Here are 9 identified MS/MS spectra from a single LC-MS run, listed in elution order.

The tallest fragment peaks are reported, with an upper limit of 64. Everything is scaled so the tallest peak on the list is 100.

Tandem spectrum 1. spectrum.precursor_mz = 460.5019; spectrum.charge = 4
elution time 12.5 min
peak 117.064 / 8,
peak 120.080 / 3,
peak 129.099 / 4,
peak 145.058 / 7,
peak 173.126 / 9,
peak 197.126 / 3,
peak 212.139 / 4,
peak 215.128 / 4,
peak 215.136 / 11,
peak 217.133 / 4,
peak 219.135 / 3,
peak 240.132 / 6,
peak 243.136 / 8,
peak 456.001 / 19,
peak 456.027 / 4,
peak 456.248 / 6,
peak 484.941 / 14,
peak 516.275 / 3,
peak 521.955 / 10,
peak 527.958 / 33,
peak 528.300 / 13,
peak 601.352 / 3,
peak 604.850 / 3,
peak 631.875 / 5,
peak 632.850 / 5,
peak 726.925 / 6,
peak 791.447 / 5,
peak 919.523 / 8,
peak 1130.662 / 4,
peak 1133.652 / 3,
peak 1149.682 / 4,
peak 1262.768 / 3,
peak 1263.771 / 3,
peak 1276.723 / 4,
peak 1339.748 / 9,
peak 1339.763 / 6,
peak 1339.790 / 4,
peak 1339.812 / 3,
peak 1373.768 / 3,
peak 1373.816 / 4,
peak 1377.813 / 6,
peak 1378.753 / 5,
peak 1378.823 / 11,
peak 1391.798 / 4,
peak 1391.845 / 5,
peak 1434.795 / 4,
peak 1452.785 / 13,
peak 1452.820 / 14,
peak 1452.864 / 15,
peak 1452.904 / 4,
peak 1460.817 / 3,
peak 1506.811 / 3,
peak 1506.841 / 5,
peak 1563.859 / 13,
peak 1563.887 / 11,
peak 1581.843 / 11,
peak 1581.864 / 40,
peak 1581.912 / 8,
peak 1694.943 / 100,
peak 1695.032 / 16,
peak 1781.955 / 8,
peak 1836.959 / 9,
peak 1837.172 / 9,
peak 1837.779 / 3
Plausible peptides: {"GSLELMVHRRLLKDDG": "90%"}
Measured neutral mass: 1837.978 Da | Residues whose order the peaks leave open: V7-G16
Peak assignments: 604.850 is y10 2+; 1339.748 is y11; 1452.820 is y12; 726.925 is y12 2+; 484.941 is y12 3+; 1581.843 is y13; 791.447 is y13 2+; 527.958 is y13 3+; 1694.943 is y14; 1781.955 is y15; 145.058 is b2; 1434.795 is y12-H2O; 1563.859 is y13-H2O; 240.132 is b3-H2O; 117.064 is a2; 456.001 is p-H2O 4+; 456.248 is p-NH3 4+; 215.136 is int LE-CO; 243.136 is int LE; 528.300 is y13 3+ M+1

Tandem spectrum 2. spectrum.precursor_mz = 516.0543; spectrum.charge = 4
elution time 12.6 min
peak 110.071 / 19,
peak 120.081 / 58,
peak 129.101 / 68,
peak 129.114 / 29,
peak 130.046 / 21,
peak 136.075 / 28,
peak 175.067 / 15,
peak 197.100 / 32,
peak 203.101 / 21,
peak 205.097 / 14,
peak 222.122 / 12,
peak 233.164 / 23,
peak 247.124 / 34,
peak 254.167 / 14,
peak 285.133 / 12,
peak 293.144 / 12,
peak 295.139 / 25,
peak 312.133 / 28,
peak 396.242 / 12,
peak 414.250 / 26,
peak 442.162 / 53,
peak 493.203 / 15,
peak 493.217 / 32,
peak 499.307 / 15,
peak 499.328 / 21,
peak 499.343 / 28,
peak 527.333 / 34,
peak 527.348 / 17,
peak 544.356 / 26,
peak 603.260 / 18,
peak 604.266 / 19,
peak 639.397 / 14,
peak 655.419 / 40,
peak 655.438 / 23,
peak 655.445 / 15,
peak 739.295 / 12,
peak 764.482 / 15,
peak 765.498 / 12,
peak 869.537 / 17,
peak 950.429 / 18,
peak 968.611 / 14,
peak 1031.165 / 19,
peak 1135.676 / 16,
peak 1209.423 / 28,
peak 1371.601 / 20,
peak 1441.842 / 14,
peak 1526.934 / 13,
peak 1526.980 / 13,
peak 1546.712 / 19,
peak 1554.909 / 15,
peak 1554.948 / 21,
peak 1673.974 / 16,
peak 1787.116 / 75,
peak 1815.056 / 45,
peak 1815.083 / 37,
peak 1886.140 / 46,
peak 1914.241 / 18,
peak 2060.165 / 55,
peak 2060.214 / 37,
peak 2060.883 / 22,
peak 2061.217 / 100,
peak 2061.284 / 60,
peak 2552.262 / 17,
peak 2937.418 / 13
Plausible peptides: {"GRVTLKQYPRKNLFLVE": "90%"}
Measured neutral mass: 2060.188 Da | Residues whose order the peaks leave open: G1-T4, Q7-N12, F14-L15, V16-E17
Peak assignments: 247.124 is y2; 414.250 is b4; 527.333 is b5; 655.419 is b6; 1441.842 is b12; 1554.909 is b13; 1815.083 is b15; 130.046 is y1-H2O; 197.100 is b2-NH3; 396.242 is b4-H2O; 765.498 is b7-H2O; 499.343 is a5; 1526.934 is a13; 2061.217 is p; 120.081 is immonium F; 129.114 is immonium R; 136.075 is immonium Y

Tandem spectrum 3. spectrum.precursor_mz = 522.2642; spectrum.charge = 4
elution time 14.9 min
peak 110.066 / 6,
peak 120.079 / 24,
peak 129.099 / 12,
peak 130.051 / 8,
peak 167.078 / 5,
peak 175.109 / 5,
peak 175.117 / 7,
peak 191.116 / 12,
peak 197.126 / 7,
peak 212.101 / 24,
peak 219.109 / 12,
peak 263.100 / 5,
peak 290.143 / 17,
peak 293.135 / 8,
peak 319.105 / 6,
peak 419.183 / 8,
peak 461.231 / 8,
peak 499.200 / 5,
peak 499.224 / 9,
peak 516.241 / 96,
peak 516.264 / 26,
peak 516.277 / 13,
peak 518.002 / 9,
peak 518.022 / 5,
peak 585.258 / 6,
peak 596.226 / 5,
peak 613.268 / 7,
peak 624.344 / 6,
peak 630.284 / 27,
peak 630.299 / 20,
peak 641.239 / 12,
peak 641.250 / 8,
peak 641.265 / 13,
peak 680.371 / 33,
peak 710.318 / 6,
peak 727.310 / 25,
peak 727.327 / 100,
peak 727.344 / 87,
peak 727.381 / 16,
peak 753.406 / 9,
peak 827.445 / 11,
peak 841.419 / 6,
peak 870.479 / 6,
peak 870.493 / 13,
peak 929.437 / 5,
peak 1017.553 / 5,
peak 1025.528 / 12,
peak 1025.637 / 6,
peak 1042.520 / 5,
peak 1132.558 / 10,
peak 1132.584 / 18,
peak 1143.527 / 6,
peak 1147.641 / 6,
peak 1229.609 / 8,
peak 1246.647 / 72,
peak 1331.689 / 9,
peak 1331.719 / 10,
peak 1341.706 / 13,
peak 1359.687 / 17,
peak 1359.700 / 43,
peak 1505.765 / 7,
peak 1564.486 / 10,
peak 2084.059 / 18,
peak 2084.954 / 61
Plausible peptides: {"AFVKHSTVFDNLPNPEDR": "99%"}
Measured neutral mass: 2085.028 Da | Residues whose order the peaks leave open: A1-F2, V3-V8
Peak assignments: 175.117 is y1; 290.143 is y2; 419.183 is y3; 516.241 is y4; 630.284 is y5; 727.344 is y6; 219.109 is b2; 870.479 is b8; 1017.553 is b9; 1132.584 is b10; 1246.647 is b11; 1359.700 is b12; 680.371 is b12 2+; 499.224 is y4-NH3; 613.268 is y5-NH3; 710.318 is y6-NH3; 753.406 is b7-H2O; 1229.609 is b11-NH3; 1341.706 is b12-H2O; 191.116 is a2; 1331.719 is a12; 518.002 is p-NH3 4+; 212.101 is int PN; 263.100 is int FD; 120.079 is immonium F

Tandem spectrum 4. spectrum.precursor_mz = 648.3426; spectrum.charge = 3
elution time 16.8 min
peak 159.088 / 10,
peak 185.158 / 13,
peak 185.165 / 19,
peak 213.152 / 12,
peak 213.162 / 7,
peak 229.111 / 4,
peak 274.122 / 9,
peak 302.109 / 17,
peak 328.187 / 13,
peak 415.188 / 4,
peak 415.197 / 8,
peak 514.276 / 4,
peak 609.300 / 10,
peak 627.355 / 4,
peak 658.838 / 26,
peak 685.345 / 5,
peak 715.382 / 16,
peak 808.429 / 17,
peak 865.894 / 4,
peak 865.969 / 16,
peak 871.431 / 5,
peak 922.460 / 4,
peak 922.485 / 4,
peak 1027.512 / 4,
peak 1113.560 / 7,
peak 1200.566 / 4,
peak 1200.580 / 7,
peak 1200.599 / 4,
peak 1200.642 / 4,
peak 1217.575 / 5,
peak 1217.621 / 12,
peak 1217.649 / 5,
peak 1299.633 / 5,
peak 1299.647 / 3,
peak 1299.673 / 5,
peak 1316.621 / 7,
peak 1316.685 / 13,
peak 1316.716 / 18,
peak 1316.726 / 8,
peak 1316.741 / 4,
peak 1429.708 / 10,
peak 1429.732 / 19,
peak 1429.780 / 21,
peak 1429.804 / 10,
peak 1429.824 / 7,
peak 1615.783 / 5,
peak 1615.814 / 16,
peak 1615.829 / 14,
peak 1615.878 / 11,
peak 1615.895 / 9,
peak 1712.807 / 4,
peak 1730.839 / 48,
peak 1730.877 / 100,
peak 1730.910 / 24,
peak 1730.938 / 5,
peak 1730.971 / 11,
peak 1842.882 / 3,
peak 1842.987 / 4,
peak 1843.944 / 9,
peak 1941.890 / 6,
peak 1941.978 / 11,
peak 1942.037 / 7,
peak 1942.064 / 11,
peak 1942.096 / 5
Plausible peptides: {"VIDWLVSNQSVRNRQE": "90%"}
Measured neutral mass: 1942.006 Da | Residues whose order the peaks leave open: S7-E16
Peak assignments: 1217.621 is y10; 609.300 is y10 2+; 1316.685 is y11; 658.838 is y11 2+; 1429.732 is y12; 715.382 is y12 2+; 1615.829 is y13; 808.429 is y13 2+; 1730.839 is y14; 1843.944 is y15; 922.485 is y15 2+; 213.162 is b2; 328.187 is b3; 514.276 is b4; 627.355 is b5; 415.197 is y3-NH3; 685.345 is y5-NH3; 871.431 is y7-NH3; 1113.560 is y9-NH3; 1200.566 is y10-NH3; 1299.633 is y11-NH3; 1712.807 is y14-H2O; 185.165 is a2

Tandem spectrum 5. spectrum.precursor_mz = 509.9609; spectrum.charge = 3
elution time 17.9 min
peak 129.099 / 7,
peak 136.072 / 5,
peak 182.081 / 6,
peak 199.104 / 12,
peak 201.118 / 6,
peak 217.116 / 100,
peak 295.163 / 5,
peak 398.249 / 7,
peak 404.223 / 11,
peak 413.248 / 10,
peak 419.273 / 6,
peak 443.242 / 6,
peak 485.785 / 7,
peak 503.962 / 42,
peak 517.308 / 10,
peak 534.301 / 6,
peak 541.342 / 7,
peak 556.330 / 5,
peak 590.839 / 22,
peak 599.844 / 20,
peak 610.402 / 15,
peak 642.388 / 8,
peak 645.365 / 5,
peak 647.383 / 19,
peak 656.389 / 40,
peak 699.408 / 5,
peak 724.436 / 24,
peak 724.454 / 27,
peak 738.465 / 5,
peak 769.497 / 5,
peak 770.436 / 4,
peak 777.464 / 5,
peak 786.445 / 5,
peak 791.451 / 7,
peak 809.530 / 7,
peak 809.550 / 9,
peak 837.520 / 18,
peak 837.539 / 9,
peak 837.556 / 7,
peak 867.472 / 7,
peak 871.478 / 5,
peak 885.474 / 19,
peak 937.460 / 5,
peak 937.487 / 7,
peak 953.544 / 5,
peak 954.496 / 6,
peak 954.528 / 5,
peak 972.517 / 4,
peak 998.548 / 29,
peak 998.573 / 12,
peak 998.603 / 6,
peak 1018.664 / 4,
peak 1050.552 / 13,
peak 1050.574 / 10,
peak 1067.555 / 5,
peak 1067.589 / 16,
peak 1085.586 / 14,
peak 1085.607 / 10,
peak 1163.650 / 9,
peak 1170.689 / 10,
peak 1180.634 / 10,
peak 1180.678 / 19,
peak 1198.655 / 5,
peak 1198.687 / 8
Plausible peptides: {"KANVKSAADLISLPT": "99%"}
Measured neutral mass: 1526.861 Da | Residues whose order the peaks leave open: K1-V4, S6-A7, P14-T15
Peak assignments: 217.116 is y2; 413.248 is b4; 541.342 is b5; 699.408 is b7; 770.436 is b8; 885.474 is b9; 443.242 is b9 2+; 998.573 is b10; 556.330 is b11 2+; 1198.687 is b12; 599.844 is b12 2+; 656.389 is b13 2+; 199.104 is y2-H2O; 867.472 is b9-H2O; 1180.678 is b12-H2O; 590.839 is b12-H2O 2+; 647.383 is b13-H2O 2+; 1170.689 is a12; 503.962 is p-H2O 3+

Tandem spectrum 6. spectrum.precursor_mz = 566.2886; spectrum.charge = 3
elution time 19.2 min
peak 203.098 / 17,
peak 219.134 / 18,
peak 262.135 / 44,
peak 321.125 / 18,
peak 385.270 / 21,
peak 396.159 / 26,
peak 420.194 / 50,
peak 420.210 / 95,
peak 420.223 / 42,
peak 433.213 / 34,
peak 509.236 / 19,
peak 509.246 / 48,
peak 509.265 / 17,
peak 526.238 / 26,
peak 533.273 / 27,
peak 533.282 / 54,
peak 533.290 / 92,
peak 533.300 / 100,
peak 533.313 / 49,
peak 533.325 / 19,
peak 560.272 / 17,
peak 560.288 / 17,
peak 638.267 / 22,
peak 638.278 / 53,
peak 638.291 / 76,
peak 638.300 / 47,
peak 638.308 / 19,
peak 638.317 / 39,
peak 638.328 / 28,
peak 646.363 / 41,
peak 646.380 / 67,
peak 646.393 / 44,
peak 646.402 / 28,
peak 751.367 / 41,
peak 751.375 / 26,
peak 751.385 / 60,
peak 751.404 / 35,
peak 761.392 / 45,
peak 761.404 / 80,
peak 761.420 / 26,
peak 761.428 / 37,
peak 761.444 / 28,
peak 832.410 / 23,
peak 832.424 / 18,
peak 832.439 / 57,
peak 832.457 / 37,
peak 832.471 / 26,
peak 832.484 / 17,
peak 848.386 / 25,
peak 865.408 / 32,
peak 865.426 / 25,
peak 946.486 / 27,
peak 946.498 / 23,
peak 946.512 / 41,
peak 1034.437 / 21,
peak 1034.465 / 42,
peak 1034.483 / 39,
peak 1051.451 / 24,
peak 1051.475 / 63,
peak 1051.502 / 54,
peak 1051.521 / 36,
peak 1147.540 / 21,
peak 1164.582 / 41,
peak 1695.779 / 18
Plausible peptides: {"NSHGLELNADILGTDK": "99%"}
Measured neutral mass: 1695.844 Da | Residues whose order the peaks leave open: N1-G4, G13-T14, D15-K16
Peak assignments: 262.135 is y2; 420.210 is y4; 533.290 is y5; 646.380 is y6; 761.404 is y7; 832.439 is y8; 946.486 is y9; 396.159 is b4; 509.246 is b5; 638.291 is b6; 751.375 is b7; 865.408 is b8; 433.213 is b8 2+; 1051.475 is b10; 526.238 is b10 2+; 1164.582 is b11; 321.125 is b3-H2O; 848.386 is b8-NH3; 1034.465 is b10-NH3; 1147.540 is b11-NH3; 560.288 is p-H2O 3+

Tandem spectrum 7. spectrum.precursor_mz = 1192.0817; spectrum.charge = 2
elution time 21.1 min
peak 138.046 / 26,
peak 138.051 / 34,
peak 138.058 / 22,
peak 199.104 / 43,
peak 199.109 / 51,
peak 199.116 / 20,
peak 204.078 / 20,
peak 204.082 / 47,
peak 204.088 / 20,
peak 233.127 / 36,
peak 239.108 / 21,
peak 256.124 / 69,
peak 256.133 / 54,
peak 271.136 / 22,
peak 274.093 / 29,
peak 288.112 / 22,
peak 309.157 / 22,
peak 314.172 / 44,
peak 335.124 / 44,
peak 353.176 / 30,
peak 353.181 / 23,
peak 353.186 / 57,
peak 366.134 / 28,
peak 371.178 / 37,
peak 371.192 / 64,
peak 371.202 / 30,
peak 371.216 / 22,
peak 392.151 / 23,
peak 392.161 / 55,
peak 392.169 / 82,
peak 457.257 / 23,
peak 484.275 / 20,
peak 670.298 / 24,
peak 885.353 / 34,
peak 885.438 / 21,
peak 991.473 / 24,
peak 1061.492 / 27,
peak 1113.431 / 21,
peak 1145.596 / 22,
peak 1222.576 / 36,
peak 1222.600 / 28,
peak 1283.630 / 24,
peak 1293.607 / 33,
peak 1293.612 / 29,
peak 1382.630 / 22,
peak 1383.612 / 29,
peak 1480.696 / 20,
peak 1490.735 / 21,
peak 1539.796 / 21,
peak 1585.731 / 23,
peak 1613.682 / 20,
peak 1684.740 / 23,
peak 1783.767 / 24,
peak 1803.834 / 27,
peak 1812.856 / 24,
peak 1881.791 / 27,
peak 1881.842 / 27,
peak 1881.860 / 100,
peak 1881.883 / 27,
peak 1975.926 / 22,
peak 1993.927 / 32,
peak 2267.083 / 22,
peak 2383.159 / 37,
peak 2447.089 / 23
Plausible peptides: {"MPYPDETNLHTTNVAQSIGPTP": "90%"}
Measured neutral mass: 2382.149 Da | Residues whose order the peaks leave open: M1-Y3, P4-L9, H10-V14, P20-P22
Peak assignments: 314.172 is y3; 371.192 is y4; 484.275 is y5; 392.161 is b3; 1061.492 is b9; 1613.682 is b14; 1684.740 is b15; 1812.856 is b16; 199.109 is y2-H2O; 353.181 is y4-H2O; 1382.630 is b12-H2O; 1383.612 is b12-NH3; 1881.842 is b17-H2O; 1585.731 is a14; 256.133 is int GPT; 670.298 is int PDETNL

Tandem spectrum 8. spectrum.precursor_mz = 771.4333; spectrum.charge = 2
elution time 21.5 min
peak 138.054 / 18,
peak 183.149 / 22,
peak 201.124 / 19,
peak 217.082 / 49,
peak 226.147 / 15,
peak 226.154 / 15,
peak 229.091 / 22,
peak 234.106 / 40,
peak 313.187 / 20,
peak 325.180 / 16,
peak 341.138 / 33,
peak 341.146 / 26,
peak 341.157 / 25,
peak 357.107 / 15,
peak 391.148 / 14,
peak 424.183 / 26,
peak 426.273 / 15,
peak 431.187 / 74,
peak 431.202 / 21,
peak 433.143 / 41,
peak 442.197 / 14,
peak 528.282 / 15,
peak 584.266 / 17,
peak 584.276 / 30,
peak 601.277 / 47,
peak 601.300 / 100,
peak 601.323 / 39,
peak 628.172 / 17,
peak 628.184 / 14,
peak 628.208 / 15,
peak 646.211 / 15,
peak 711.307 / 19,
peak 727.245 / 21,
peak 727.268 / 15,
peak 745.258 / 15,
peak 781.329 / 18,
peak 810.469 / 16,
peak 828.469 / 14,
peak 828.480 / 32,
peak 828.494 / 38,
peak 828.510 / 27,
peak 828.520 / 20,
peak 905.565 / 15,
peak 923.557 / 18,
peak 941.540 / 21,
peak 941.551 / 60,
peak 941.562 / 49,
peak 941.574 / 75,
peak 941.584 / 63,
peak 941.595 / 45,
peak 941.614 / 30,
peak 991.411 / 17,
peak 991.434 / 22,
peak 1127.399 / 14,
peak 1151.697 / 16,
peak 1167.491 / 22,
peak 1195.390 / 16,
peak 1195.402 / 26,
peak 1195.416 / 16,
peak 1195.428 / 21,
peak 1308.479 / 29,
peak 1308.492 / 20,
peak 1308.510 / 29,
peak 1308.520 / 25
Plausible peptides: {"SPKITTSLLPINNGS": "90%"}
Measured neutral mass: 1540.852 Da | Residues whose order the peaks leave open: S1-K3, T5-L8, P10-I11, N12-S15
Peak assignments: 391.148 is y4; 601.300 is y6; 313.187 is b3; 426.273 is b4; 828.480 is b8; 941.562 is b9; 1151.697 is b11; 584.266 is y6-NH3; 810.469 is b8-H2O; 923.557 is b9-H2O

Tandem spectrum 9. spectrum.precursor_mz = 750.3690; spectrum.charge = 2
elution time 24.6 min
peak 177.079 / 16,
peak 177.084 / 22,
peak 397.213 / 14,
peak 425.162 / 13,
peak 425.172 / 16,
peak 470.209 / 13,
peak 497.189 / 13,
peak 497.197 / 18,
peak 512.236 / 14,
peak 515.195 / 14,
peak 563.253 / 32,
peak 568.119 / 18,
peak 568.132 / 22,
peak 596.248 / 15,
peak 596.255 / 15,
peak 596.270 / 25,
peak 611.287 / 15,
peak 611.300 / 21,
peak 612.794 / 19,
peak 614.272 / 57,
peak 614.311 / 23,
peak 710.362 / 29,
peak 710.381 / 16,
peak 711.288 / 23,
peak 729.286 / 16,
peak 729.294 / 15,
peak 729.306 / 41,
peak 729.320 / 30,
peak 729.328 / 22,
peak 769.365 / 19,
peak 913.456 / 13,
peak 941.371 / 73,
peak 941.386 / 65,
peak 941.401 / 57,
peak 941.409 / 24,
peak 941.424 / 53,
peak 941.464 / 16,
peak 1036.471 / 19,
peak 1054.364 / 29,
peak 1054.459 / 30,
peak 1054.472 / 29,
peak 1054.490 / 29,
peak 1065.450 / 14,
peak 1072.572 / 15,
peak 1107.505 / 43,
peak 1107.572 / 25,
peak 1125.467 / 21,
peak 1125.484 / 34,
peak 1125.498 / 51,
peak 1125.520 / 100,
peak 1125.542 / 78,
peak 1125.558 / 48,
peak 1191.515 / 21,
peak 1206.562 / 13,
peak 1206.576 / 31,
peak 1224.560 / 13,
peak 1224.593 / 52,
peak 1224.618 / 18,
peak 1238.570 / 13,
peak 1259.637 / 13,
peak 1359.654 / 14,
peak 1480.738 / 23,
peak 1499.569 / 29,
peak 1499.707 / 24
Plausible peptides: {"DPNTSVDPDLAVVTG": "99%"}
Measured neutral mass: 1498.723 Da | Residues whose order the peaks leave open: D1-T4, P8-D9, T14-G15
Peak assignments: 177.084 is y2; 1072.572 is y11; 515.195 is b5; 614.272 is b6; 729.306 is b7; 941.386 is b9; 1054.472 is b10; 1125.498 is b11; 1224.560 is b12; 497.197 is b5-H2O; 596.270 is b6-H2O; 711.288 is b7-H2O; 1036.471 is b10-H2O; 1107.505 is b11-H2O; 1206.562 is b12-H2O; 1499.707 is p

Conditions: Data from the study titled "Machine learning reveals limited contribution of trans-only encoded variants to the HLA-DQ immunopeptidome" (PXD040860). The sample was obtained from Homo sapiens. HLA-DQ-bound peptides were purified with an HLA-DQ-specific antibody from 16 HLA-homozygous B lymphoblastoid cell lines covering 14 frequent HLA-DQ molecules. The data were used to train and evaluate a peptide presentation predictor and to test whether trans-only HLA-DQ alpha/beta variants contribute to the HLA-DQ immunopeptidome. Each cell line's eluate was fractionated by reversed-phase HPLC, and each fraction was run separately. Conditions of this sample: run type: fraction series; strain: IHW09060; material: HLA-homozygous B lymphoblastoid cells; medium: RPMI with 15% fetal bovine serum and sodium pyruvate; extract: HLA-DQ-bound peptides (SPVL3 antibody affinity eluate); fraction: RP-HPLC fraction 21. These are peptides measured without any protease digest. Source instrument: TripleTOF 5600.